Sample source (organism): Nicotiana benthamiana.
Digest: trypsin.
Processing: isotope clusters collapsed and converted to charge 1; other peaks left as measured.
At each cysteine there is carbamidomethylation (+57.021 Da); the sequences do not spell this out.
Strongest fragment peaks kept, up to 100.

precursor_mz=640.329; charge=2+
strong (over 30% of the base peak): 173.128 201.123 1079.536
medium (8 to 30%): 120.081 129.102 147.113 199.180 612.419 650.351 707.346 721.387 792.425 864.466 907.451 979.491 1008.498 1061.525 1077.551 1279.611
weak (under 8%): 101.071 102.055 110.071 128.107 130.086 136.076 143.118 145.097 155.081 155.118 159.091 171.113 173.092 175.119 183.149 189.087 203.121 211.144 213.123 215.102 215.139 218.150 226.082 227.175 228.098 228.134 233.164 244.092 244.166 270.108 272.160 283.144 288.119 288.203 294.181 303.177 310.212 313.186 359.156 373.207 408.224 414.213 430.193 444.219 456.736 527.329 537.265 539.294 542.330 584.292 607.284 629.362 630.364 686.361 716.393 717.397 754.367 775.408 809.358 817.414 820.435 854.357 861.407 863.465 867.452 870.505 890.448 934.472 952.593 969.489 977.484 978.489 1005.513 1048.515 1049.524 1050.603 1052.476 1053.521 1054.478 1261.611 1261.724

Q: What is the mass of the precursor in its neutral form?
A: Take the m/z, subtract 1.00728, multiply what remains by 2, and you get 1278.643 Da.

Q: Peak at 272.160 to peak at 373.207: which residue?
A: It works out to 101.047, which fits threonine (T) (residue mass 101.048).

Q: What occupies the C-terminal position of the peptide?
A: Lysine, K.

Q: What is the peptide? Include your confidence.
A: TVATDAALENFK - 0.99

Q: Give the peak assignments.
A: 173.128 = a2, 201.123 = b2, 1079.536 = y10, 1008.498 = y9, 907.451 = y8, 129.102 = y1-H2O, 147.113 = y1, 120.081 = imm. F, 792.425 = y7, 650.351 = y5, 1061.525 = y10-H2O, 721.387 = y6, 537.265 = y4, 408.224 = y3, 272.160 = b3, 294.181 = y2, 130.086 = y1-NH3, 171.113 = internal VA, 173.092 = internal AT, 145.097 = internal AT-CO, 244.166 = a3, 102.055 = imm. E, 143.118 = internal VA-CO, 270.108 = internal ATD-H2O, 244.092 = internal EN, 155.081 = internal AT-H2O, 359.156 = internal ATDA, 226.082 = internal EN-H2O, 288.119 = internal ATD, 373.207 = b4

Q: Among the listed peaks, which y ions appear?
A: y1, y2, y3, y4, y5, y6, y7, y8, y9 and y10.